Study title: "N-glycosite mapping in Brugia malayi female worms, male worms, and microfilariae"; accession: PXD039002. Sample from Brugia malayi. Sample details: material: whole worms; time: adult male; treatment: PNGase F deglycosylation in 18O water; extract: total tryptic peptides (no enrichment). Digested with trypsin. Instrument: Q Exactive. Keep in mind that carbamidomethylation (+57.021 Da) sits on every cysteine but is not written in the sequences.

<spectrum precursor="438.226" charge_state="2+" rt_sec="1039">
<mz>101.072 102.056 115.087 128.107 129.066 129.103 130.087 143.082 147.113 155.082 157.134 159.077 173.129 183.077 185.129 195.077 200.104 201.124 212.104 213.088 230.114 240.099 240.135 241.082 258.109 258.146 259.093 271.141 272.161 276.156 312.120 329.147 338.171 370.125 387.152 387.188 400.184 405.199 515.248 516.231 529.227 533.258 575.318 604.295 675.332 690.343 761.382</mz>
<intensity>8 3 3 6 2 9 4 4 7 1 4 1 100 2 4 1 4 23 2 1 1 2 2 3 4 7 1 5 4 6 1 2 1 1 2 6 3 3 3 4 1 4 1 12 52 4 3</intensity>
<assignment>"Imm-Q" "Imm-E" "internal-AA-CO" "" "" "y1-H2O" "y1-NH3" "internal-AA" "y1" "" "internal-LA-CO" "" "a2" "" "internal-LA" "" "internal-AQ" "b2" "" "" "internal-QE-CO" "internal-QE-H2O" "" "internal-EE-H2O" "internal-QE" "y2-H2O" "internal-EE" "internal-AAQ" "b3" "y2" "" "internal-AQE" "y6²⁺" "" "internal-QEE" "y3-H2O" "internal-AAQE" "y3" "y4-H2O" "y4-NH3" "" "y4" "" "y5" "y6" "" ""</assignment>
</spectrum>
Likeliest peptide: SLAAQEEK
Probability: 99%
Theoretical neutral mass: 874.4396 Da; Protein: BMA-SPC-1 (Bma-spc-1, A0A0H5S2L4); Precursor neutral mass: 874.437 Da; Order taken from the database: S1-L2